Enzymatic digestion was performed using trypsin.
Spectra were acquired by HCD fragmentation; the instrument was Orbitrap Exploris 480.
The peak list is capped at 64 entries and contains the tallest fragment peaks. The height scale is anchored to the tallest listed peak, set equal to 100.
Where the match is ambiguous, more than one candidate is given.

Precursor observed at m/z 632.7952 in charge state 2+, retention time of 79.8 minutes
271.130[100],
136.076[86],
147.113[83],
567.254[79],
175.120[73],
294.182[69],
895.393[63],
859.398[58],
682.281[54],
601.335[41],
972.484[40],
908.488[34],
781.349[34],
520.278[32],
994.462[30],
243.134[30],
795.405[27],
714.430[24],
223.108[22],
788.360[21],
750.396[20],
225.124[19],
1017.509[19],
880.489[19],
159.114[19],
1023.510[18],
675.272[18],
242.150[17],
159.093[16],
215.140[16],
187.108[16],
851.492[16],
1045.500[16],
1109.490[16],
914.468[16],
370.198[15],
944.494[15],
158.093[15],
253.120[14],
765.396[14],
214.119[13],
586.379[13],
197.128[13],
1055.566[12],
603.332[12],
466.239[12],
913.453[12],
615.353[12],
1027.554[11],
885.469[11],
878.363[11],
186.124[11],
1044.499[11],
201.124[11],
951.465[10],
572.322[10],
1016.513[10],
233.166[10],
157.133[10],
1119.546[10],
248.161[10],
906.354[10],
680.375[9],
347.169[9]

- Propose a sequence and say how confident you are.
  (+42.01)-LDVNVDGYGDR
Confidence: probable

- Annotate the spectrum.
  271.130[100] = b2,
136.076[86] = imm(Y),
147.113[83] = none,
567.254[79] = y5,
175.120[73] = y1,
294.182[69] = none,
895.393[63] = y8,
859.398[58] = none,
682.281[54] = y6,
601.335[41] = none,
972.484[40] = none,
908.488[34] = none,
781.349[34] = y7,
520.278[32] = none,
994.462[30] = y9,
243.134[30] = a2,
795.405[27] = none,
714.430[24] = none,
223.108[22] = none,
788.360[21] = none,
750.396[20] = none,
225.124[19] = none,
1017.509[19] = none,
880.489[19] = none,
159.114[19] = none,
1023.510[18] = none,
675.272[18] = none,
242.150[17] = none,
159.093[16] = none,
215.140[16] = none,
187.108[16] = none,
851.492[16] = none,
1045.500[16] = none,
1109.490[16] = y10,
914.468[16] = none,
370.198[15] = b3,
944.494[15] = none,
158.093[15] = y1-NH3,
253.120[14] = b2-H2O,
765.396[14] = none,
214.119[13] = none,
586.379[13] = none,
197.128[13] = none,
1055.566[12] = none,
603.332[12] = none,
466.239[12] = none,
913.453[12] = none,
615.353[12] = none,
1027.554[11] = none,
885.469[11] = none,
878.363[11] = y8-NH3,
186.124[11] = none,
1044.499[11] = none,
201.124[11] = none,
951.465[10] = none,
572.322[10] = none,
1016.513[10] = none,
233.166[10] = none,
157.133[10] = none,
1119.546[10] = none,
248.161[10] = none,
906.354[10] = none,
680.375[9] = none,
347.169[9] = y3

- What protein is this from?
  Uncharacterized protein (A0A8R2DMM1), residues 356 to 366 (not unique: other genes encoding it, 4).

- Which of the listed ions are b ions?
  b2 and b3.

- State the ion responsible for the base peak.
  It is b2 at m/z 271.130: the first 2 residues (LD), charge 1+.